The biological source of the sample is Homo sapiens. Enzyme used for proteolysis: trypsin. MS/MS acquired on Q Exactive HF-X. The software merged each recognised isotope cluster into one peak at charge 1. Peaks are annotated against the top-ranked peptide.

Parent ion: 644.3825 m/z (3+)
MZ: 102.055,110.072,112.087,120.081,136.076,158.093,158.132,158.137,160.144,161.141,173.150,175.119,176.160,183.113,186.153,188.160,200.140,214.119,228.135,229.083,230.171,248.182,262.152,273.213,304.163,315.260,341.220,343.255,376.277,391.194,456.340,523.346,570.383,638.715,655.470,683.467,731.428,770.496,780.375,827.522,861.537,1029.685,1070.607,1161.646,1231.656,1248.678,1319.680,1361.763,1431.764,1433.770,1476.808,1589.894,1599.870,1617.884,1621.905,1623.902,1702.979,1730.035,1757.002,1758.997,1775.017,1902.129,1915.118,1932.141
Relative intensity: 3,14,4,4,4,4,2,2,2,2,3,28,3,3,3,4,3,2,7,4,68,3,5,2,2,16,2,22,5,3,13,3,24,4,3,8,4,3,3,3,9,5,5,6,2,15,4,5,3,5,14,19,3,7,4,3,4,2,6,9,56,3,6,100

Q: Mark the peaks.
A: 175.119 is y1, 304.163 is y2, 391.194 is y3, 861.537 is y5, 1161.646 is y8, 1248.678 is y9, 1361.763 is y10, 343.255 is b1, 456.340 is b2, 570.383 is b3, 683.467 is b4, 770.496 is b5, 827.522 is b6, 1070.607 is b8, 158.093 is y1-NH3, 731.428 is y4-NH3, 1231.656 is y9-NH3, 315.260 is a1, 655.470 is a4, 638.715 is prec-NH3^3+, 341.220 is int LNL, 102.055 is imm. E, 112.087 is imm. R-NH3, 230.171 is whole tag

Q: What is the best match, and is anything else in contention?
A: (+229.16)-ILNLSGNELK(+229.16)SER
Confidence: 0.99

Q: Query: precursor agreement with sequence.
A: Taking 644.3824 as the calculated m/z, the error equals +0.2 ppm.